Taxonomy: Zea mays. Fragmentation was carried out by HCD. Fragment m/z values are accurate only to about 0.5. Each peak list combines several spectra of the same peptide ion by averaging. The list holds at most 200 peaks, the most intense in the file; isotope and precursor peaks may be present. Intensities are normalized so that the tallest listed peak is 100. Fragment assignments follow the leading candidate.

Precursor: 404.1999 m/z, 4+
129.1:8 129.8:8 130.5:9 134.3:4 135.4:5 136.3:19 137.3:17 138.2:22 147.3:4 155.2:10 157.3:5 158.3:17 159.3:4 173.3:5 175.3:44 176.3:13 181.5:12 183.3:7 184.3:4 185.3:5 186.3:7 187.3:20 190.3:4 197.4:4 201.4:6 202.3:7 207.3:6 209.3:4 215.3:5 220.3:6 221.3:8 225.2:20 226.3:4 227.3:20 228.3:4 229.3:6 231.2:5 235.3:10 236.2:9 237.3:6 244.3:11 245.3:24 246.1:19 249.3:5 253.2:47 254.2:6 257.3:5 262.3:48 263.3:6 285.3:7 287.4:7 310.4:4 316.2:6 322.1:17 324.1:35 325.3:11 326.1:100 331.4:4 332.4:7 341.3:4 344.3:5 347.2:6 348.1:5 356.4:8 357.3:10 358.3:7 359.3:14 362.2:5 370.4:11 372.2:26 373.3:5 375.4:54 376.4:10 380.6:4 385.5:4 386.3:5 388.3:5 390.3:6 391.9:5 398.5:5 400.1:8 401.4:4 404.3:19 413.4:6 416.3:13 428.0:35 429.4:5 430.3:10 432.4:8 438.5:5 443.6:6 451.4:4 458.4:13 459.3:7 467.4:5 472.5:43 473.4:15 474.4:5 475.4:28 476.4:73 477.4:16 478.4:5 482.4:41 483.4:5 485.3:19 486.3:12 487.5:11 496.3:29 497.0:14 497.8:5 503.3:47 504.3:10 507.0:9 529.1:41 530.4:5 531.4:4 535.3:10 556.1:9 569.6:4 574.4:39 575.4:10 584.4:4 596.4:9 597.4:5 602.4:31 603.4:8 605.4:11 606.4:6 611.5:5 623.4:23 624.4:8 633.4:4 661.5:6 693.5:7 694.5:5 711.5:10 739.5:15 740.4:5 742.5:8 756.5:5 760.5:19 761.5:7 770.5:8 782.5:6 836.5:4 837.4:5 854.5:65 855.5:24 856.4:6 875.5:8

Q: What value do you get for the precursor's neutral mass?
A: Taking the proton mass 1.00728 off the m/z and then multiplying by 4 gives 1612.770 Da.

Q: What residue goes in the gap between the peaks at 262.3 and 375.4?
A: A residue mass of 113.1, that of leucine or isoleucine (L/I), matches the observed gap of 113.1.

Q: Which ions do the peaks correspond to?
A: 476.4 y4 | 854.5 b8 | 375.4 y3 | 262.3 y2 | 503.3 b5 | 175.3 y1 | 428.0 b8²⁺ | 602.4 b6 | 496.3 b9²⁺ | 245.3 y2-NH3 | 855.5 b8 isotope | 623.4 y5 | 485.3 b5-H2O | 760.5 y6 | 477.4 y4 isotope | 739.5 b7 | 359.3 b3 | 416.3 b4 | 458.4 y4-H2O | 370.4 b7²⁺ | 244.3 b2 | 605.4 y5-H2O | 504.3 b5 isotope | 357.3 y3-H2O | 376.4 y3 isotope | 507.0 y8²⁺ | 624.4 y5 isotope | 875.5 y7 | 603.4 b6 isotope | 761.5 y6 isotope | 740.4 b7 isotope | 584.4 b6-H2O

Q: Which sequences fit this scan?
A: SRDGSVHDHFTISR (confidence 0.99)

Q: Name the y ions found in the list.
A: y1, y2, y3, y4, y5, y6, y7 and y8.